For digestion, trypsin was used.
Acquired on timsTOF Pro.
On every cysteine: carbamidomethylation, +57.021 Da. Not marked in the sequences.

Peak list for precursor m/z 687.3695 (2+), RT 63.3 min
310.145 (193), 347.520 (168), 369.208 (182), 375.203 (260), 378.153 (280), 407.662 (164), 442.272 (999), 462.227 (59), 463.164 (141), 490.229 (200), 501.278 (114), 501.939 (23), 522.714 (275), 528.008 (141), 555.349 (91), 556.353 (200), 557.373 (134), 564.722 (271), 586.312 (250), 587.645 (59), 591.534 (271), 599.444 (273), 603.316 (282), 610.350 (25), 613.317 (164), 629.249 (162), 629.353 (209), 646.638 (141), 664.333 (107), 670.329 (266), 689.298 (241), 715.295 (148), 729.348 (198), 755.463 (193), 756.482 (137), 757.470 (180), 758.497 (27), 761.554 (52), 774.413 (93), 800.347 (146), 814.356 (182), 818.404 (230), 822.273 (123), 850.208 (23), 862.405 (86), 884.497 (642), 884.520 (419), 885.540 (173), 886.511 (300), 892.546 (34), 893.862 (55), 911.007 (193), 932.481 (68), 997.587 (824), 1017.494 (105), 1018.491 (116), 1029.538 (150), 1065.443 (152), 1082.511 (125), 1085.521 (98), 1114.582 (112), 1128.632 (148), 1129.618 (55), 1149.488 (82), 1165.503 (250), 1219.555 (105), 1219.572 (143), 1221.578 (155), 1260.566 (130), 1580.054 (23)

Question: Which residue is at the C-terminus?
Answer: Arginine, R.

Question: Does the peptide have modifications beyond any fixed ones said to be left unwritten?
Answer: Nope.

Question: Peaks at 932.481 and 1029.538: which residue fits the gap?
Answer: The residue matching the gap of 97.057 is proline (P), residue mass 97.053.

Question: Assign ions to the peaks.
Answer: 442.272 -> y4, 555.349 -> y5, 755.463 -> y7, 884.520 -> y8, 997.587 -> y9, 1128.632 -> y10, 490.229 -> b5, 932.481 -> b9, 1029.538 -> b10

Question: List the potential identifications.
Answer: SSAMLESLLPGIR
Confidence in the match: confident, 99%